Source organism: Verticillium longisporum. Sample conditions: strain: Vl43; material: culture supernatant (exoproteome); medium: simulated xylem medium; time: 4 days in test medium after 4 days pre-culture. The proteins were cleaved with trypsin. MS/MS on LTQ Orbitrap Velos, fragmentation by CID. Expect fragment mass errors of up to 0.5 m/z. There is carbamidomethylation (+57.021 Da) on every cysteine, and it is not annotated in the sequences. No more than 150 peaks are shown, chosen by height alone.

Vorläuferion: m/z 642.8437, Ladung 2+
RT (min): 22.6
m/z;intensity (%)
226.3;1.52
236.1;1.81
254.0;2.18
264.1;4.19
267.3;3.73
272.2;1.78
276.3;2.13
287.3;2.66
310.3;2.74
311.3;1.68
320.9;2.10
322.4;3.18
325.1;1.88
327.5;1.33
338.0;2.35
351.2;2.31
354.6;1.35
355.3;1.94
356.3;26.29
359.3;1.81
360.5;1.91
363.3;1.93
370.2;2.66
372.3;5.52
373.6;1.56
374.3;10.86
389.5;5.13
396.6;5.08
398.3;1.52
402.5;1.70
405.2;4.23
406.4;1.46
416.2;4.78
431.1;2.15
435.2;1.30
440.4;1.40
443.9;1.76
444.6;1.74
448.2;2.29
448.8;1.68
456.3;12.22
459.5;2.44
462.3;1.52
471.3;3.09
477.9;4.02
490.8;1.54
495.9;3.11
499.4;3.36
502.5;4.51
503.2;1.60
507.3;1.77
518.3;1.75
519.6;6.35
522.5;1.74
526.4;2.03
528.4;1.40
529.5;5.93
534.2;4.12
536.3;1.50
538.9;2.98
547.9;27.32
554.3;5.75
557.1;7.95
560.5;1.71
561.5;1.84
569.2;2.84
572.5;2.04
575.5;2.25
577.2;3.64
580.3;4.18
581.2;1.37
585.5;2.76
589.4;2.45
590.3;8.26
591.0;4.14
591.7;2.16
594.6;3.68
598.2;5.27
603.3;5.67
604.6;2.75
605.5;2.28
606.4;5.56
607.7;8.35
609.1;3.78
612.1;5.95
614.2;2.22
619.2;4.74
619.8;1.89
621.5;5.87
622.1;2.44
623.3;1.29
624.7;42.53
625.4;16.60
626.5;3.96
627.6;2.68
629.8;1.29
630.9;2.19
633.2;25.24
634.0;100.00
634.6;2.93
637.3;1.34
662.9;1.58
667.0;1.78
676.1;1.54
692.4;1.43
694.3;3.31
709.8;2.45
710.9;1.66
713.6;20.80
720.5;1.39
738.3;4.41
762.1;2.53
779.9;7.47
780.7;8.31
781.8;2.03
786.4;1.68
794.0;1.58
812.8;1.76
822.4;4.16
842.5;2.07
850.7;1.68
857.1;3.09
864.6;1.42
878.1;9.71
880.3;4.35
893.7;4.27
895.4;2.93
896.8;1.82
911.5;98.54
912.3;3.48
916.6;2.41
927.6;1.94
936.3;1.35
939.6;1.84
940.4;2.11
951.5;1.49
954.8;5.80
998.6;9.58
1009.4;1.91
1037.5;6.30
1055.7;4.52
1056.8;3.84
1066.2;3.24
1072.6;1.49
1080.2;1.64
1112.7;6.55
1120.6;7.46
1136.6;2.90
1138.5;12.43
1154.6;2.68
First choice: ATGGSPTPQVLEK (confidence 0.99)
Modified residues: none; Elemental formula: C55H93N15O20; Cleavages seen: 8 of 12; Observed mass: 1283.673 Da; Stretches of unproven order: P6-T7, P8-L11
Ion assignments: 276.3: y2 | 287.3: b4 | 356.3: b5-H2O | 374.3: b5 | 456.3: y8++ | 547.9: y11-H2O++ | 554.3: b7-H2O | 607.7: y12++ | 634.0: precursor-H2O++ | 713.6: y6 | 911.5: y8 | 912.3: y8 M+1 | 998.6: y9 | 1055.7: y10 | 1056.8: y10 M+1 | 1112.7: y11 | 1120.6: b12-H2O | 1138.5: b12